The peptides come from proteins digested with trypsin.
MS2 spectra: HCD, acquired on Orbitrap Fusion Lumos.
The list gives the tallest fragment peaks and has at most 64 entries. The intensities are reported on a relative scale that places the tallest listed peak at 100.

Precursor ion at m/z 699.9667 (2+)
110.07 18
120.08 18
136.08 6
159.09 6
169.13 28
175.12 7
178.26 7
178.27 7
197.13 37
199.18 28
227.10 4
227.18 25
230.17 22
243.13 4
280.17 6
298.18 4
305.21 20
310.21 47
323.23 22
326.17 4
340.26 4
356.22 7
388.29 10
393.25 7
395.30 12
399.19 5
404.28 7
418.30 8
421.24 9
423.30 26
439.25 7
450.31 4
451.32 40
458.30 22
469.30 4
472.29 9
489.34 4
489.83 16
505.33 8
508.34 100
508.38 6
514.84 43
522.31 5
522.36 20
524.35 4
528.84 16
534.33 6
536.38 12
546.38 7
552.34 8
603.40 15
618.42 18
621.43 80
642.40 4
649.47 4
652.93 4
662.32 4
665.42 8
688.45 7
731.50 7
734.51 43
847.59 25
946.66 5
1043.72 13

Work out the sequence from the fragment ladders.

In neutral form, the 2+ precursor at m/z 699.9667 has a mass of 1397.919 Da.

y series, C-terminal residue first, counted from water plus a proton (19.018):
y1 451.32: +432.30 = K(+304.21)
y2 508.34: +57.02 = G
y3 621.43: +113.09 = L/I
y4 734.51: +113.08 = L/I
y5 847.59: +113.08 = L/I
y6 946.66: +99.07 = V
y7 1043.72: +97.06 = P
End of the y ladder to MH+: 355.21 = a gap, not read here

b ladder as read from the N-terminus, with a proton (1.007) as the base:
b2 227.18: +226.17 = maybe L/I + L/I
b3 356.22: +129.04 = E
b5 552.34: +196.12 = a gap (could be P + V, in either order)
b6 665.42: +113.08 = L/I

Partial sequence: <gap 226.17>EPVLLLGK[TMTpro]. Each L may be isoleucine.

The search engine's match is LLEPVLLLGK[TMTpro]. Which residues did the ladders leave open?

226.17 = LL (calculated 226.168)
Its calculated mass is 1397.918 Da, and the precursor gives 1397.919.

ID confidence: 99%
What each peak is:
internal-PV-CO: 169.13
internal-PV: 197.13
a2: 199.18
internal-EP: 227.10
b2: 227.18
internal-LE: 243.13
intact tag: 305.21
internal-PVL: 310.21
internal-EPV: 326.17
internal-LLL: 340.26
b3: 356.22
internal-PVLL: 423.30
internal-LEPV: 439.25
y1: 451.32
y2: 508.34
y7++: 522.36
a5: 524.35
b5-H2O: 534.33
internal-PVLLL: 536.38
b5: 552.34
y3: 621.43
b6: 665.42
y4: 734.51
y5: 847.59
y6: 946.66
y7: 1043.72